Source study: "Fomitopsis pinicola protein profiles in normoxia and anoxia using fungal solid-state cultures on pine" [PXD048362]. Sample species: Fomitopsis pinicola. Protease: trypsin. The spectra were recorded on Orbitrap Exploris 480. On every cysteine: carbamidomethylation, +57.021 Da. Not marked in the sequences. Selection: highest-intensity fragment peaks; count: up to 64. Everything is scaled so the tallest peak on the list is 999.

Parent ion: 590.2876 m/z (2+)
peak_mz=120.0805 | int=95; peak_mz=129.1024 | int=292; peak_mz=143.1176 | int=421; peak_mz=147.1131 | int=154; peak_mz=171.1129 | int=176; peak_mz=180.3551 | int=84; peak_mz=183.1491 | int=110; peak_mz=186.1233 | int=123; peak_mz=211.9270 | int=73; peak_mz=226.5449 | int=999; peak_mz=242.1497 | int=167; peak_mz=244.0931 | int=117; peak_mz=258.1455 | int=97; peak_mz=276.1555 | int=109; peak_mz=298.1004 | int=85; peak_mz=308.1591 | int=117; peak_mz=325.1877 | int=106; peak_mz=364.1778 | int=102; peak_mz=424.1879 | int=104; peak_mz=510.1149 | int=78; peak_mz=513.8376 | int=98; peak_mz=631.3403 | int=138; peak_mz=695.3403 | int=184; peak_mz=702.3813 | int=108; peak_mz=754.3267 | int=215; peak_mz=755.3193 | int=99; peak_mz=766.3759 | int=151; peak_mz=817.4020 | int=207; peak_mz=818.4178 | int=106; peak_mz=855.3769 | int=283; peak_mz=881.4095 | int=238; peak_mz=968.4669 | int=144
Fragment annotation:
147.1131,y1
695.3403,y7
766.3759,y8
881.4095,y9
171.1129,b2
129.1024,y1-H2O
631.3403,y7-CH4SO
702.3813,y8-CH4SO
817.4020,y9-CH4SO
143.1176,a2
244.0931,internal DAG
Best hit: GLQDAGTM[+15.9949]ATAK
Estimated confidence: 0.90
Alternatives: -
Formula: C47H82N14O19S; Calculated mass: 1178.5601 Da; Bond coverage: 5 of 11; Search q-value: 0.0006; From protein: Probable beta-glucosidase G (FOMPIDRAFT_281621, S8F7W2); Precursor neutral mass: 1178.561 Da; Order taken from the database: G1-L2, G6-A11